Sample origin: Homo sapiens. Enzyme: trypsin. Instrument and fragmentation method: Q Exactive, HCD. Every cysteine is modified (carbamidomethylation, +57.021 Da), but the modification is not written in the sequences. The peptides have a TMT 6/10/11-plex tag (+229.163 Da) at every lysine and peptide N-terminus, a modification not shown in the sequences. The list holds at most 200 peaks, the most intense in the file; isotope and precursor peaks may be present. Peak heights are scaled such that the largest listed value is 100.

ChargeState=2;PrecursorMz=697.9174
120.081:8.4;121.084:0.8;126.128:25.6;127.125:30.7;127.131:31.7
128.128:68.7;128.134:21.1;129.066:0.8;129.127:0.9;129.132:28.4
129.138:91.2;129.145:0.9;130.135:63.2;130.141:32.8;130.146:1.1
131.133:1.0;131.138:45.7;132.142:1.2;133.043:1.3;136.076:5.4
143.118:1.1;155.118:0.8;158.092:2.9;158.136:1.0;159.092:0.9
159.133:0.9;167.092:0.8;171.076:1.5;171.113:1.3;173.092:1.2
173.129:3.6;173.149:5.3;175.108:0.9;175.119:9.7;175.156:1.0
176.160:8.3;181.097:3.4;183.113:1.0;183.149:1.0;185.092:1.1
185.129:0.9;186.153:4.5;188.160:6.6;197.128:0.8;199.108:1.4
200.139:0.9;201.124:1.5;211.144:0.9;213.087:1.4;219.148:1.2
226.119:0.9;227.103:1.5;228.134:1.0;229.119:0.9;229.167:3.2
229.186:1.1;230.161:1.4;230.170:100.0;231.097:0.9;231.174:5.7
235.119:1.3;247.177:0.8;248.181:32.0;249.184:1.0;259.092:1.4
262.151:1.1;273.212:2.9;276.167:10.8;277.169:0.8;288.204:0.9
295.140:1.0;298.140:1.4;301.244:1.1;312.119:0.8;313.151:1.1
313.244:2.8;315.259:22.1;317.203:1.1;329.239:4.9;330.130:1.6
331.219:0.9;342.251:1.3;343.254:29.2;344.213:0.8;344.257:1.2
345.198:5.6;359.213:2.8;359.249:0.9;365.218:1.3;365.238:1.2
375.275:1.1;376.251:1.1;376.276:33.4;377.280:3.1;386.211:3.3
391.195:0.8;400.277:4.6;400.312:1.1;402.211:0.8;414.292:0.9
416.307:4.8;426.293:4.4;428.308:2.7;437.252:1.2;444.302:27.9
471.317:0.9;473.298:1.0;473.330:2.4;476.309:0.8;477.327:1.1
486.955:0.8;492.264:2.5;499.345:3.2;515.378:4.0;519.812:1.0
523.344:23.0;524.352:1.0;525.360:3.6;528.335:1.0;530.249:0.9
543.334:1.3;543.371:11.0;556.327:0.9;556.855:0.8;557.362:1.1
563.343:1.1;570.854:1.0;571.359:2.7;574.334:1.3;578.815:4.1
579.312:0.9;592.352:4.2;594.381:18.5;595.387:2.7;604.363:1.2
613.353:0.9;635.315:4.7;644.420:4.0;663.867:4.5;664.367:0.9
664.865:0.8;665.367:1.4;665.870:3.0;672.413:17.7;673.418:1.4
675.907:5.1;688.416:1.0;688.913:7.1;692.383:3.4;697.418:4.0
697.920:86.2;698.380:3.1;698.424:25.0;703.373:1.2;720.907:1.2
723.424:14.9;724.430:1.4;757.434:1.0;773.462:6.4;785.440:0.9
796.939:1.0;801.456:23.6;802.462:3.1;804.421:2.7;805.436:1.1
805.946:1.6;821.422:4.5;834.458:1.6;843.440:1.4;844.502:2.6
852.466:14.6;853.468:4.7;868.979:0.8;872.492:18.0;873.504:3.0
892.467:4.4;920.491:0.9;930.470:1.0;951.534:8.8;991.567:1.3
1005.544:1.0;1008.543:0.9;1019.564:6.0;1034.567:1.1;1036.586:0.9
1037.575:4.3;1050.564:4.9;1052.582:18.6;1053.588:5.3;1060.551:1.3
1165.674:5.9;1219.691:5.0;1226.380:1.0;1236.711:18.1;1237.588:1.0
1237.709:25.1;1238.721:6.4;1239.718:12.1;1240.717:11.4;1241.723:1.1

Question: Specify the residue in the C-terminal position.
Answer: That is lysine (K).

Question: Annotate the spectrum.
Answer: 376.28: y1 +K; 523.34: y2 +F; 594.38: y3 +A; 723.42: y4 +E; 852.47: y5 +E; 951.53: y6 +V; 1052.58: y7 +T; 343.25: b1 +L; 444.30: b2 +T; 543.37: b3 +V; 672.41: b4 +E; 801.46: b5 +E; 872.49: b6 +A; 1019.56: b7 +F; 359.25: y1-NH3; 834.46: y5-H2O; 1034.57: y7-H2O; 426.29: b2-H2O; 525.36: b3-H2O; 315.26: a1; 416.31: a2; 515.38: a3; 644.42: a4; 773.46: a5; 844.50: a6; 991.57: a7; 688.91: parent-H2O 2+; 697.92: parent 2+; 173.13: int(TV-CO); 183.11: int(TV-H2O); 201.12: int(TV); 229.12: int(VE); 231.10: int(EE-CO); 259.09: int(EE); 312.12: int(EEA-H2O); 330.13: int(EEA); 120.08: Imm-F; 230.17: intact tag; 126.13: reporter ion; 127.13: reporter ion; 127.13: reporter ion; 128.13: reporter ion; 128.13: reporter ion; 129.13: reporter ion; 129.13: reporter ion; 129.14: reporter ion; 129.15: reporter ion; 130.14: reporter ion; 130.14: reporter ion; 130.15: reporter ion; 131.13: reporter ion; 131.14: reporter ion; 121.08: Imm-F M+1; 132.14: reporter ion M+1; 231.17: intact tag M+1; 344.26: b1 M+1; 377.28: y1 M+1; 524.35: y2 M+1; 595.39: y3 M+1; 673.42: b4 M+1; 698.42: parent 2+ M+1; 724.43: y4 M+1; 802.46: b5 M+1; 853.47: y5 M+1; 1053.59: y7 M+1

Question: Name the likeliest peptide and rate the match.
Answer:
1. LTVEEAFK (high)